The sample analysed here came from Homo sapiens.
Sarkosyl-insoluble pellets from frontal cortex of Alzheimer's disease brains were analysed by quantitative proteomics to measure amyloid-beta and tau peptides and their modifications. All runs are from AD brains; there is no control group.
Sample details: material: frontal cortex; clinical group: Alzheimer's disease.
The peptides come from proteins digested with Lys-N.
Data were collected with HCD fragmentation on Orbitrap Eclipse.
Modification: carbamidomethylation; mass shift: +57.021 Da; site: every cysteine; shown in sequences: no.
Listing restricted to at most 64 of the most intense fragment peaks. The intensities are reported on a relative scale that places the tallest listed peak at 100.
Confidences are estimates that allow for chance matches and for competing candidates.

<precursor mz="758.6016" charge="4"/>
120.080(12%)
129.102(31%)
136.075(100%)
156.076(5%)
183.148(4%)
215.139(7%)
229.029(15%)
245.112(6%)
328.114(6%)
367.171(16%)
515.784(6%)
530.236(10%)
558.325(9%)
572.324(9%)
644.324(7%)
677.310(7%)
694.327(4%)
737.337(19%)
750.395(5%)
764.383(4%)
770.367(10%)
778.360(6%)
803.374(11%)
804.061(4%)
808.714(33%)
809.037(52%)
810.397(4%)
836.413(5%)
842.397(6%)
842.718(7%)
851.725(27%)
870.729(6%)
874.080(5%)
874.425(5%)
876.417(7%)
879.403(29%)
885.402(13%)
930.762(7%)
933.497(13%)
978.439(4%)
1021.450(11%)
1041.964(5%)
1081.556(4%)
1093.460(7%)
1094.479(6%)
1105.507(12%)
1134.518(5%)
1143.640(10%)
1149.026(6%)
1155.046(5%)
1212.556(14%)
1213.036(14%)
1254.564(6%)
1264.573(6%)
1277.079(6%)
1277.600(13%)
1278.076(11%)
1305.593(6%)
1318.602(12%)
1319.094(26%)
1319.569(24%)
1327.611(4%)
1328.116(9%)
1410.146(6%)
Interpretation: KCCTESLVN(deam)RRPCFSALEVDETYVP
Probability: 0.85
Formula: C128H203N35O44S3
Calculated monoisotopic mass: 3030.3885 Da
Precursor error: -3.7 ppm
Taxon: Homo sapiens
Residues the ladder does not order: K1-V8, R10-L17, V24-P25
Matched peaks:
F immonium: 120.080
Y immonium: 136.075
y2: 215.139
b17^3: 694.327
b18^3: 737.337
b19^3: 770.367
b20^3: 808.714
b21^3: 851.725
b22^3: 885.402
b8: 978.439
b9: 1093.460
b18^2: 1105.507
b19^2: 1155.046
b20^2: 1212.556
b21^2: 1277.079
b22-18^2: 1318.602
b22-17^2: 1319.094
b22^2: 1327.611
b22^2 iso1: 1328.116